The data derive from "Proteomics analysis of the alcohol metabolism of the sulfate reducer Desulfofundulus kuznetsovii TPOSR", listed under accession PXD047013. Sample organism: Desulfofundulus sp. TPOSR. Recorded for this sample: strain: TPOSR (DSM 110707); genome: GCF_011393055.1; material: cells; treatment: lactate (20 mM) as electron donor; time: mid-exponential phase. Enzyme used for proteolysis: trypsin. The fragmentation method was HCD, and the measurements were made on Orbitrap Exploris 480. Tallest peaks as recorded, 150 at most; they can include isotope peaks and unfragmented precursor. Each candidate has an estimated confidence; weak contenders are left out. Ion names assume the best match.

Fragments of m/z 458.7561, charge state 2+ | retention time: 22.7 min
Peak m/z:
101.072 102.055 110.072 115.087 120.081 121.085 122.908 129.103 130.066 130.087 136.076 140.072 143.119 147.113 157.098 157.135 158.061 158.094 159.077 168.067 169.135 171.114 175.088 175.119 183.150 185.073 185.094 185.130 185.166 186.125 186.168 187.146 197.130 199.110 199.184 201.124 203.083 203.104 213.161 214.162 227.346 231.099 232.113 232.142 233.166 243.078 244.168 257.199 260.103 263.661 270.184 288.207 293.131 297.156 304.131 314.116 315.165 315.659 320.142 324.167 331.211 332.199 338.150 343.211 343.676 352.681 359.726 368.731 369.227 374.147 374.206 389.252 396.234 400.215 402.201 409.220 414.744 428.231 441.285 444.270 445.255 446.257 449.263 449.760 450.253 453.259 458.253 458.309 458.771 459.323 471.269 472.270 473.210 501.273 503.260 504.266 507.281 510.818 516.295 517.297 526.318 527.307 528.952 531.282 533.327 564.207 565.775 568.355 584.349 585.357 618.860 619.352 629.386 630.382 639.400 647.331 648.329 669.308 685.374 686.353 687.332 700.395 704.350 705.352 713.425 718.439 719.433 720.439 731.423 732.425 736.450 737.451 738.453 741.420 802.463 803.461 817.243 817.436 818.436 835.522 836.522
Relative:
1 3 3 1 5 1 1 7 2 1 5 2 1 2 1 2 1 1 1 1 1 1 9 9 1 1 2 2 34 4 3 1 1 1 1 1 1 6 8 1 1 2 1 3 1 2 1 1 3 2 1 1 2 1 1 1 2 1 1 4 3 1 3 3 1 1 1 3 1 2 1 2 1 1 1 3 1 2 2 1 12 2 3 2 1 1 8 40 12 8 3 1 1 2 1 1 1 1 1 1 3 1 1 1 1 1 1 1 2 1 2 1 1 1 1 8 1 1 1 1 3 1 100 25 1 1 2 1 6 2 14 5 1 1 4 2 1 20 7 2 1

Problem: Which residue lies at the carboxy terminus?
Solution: R, that is, arginine.

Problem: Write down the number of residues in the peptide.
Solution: 8 amino acid residues.

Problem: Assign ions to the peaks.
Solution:
175.119: y(1)
232.142: y(2)
331.211: y(3)
445.255: y(4)
647.331: y(5)
324.167: y(5)^2+
704.350: y(6)
352.681: y(6)^2+
817.436: y(7)
409.220: y(7)^2+
213.161: b(2)
270.184: b(3)
685.374: b(6)
158.094: y(1)-NH3
428.231: y(4)-NH3
315.659: y(5)-NH3^2+
687.332: y(6)-NH3
185.166: a(2)
129.103: internal VG-CO
143.119: internal LG-CO
157.098: internal VG
171.114: internal LG
260.103: internal GW[Oxidation]
374.147: internal GW[Oxidation]N
186.168: a(2) isotope
214.162: b(2) isotope
446.257: y(4) isotope
648.329: y(5) isotope
705.352: y(6) isotope
818.436: y(7) isotope

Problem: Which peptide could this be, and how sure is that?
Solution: VLGW[Oxidation]NVGR (90%)

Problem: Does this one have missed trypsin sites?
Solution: None were missed.

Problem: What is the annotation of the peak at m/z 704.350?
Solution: mz=704.350; ion=y(6); description=the last 6 residues (GWNVGR), charge 1+

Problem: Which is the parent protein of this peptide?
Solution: NADPH-dependent 2,4-dienoyl-CoA reductase, sulfur reductase (SAMN02745219_01747, A0A1M6GIJ0, Desulfofundulus thermosubterraneus), residues 340 to 347.

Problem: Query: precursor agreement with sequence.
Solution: The m/z should be 458.7536 in theory, so the error is +5.4 ppm.